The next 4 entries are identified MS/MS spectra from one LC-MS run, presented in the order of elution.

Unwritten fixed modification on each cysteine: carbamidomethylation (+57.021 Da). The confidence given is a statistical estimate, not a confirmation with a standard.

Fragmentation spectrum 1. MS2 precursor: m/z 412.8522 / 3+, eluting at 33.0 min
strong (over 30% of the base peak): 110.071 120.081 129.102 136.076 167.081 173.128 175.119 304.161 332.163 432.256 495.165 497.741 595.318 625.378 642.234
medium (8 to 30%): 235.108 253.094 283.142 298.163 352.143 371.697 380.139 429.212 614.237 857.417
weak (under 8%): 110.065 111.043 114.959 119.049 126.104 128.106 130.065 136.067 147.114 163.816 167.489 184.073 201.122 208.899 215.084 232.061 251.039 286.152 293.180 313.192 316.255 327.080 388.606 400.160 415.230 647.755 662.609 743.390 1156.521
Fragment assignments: y1+ = 175.119; y2+ = 304.161; y3+ = 432.256; y4+ = 595.318; y4++ = 298.163; y5++ = 371.697; y6+ = 857.417; y6++ = 429.212; y7++ = 497.741; y7+++ = 332.163; b3+ = 380.139; b4+ = 495.165; b5+ = 642.234; y2-H2O+ = 286.152; y3-NH3+ = 415.230; a2+ = 215.084; a3+ = 352.143; a5+ = 614.237; int HD = 253.094; int HDF = 400.160; immonium H = 110.071; immonium F = 120.081; immonium Y = 136.076
Candidates:
* [Gln->pyro-Glu]-QMHDFYKER [99%]
Elemental formula: C55H77N15O16S
Error: -3.7 ppm
Backbone bonds with an ion: 7 of 8
Protein's organism: Homo sapiens

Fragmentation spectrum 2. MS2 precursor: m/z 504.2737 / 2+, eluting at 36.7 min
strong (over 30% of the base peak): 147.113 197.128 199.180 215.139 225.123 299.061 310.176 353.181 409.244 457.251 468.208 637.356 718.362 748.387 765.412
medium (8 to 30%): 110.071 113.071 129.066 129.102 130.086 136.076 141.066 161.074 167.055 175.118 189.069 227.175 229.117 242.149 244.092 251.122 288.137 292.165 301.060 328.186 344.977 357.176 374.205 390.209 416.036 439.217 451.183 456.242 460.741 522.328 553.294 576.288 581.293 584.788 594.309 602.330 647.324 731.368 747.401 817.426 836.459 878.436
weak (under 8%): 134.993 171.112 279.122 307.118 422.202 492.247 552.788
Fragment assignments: y1+ = 147.113; y2+ = 310.176; y3+ = 409.244; y4+ = 522.328; y5+ = 637.356; y6+ = 765.412; y1-H2O+ = 129.102; y1-NH3+ = 130.086; y2-H2O+ = 292.165; y6-H2O+ = 747.401; y6-NH3+ = 748.387; y6-H2O++ = 374.205; b2-H2O+ = 225.123; b3-H2O+ = 353.181; b4-H2O+ = 468.208; b5-H2O+ = 581.293; a2+ = 215.139; int DI = 229.117; int LQ = 242.149; int QD = 244.092; int DIV = 328.186; int LQD = 357.176; int QDIV = 456.242; immonium Y = 136.076
Candidates:
* Q[Deamidated]LQDIVYK [99%]
Elemental formula: C46H74N10O15
Error: -0.7 ppm
Backbone bonds with an ion: 6 of 7
Protein's organism: Homo sapiens

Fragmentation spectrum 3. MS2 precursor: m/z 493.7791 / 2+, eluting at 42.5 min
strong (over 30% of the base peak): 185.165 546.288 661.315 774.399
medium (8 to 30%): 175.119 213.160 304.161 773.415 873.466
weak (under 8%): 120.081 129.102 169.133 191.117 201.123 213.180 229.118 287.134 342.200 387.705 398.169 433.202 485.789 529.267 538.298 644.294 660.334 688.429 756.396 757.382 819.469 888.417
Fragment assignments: y1+ = 175.119; y2+ = 304.161; y3+ = 433.202; y4+ = 546.288; y5+ = 661.315; y6+ = 774.399; y6++ = 387.705; y7+ = 873.466; b2+ = 213.160; y2-NH3+ = 287.134; y4-NH3+ = 529.267; y5-NH3+ = 644.294; a2+ = 185.165; int IN[Deamidated]-CO = 201.123; int IN[Deamidated] = 229.118; int IN[Deamidated]L = 342.200
Candidates:
* LVIN[Deamidated]LEER [99%]
Elemental formula: C43H75N11O15
Error: -0.8 ppm
Backbone bonds with an ion: 7 of 7
Protein's organism: Homo sapiens

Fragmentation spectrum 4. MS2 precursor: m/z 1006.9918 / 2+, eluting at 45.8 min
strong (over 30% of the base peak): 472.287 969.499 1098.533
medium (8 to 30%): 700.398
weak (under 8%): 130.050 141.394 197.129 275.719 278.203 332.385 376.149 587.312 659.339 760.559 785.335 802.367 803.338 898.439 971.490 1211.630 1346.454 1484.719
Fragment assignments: y4+ = 472.287; y5+ = 587.312; y6+ = 700.398; y9+ = 969.499; y10+ = 1098.533; y11+ = 1211.630; y14+ = 1484.719; b8+ = 802.367; b2-H2O+ = 197.129; b8-NH3+ = 785.335
Candidates:
* LTEGQGSEIQ[Deamidated]PGDLDPLSR [90%]
Elemental formula: C84H137N23O34
Error: -0.4 ppm
Backbone bonds with an ion: 7 of 18
Protein's organism: Homo sapiens

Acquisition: organism=Homo sapiens. The peptides come from proteins digested with trypsin. Peptide fragmentation: HCD.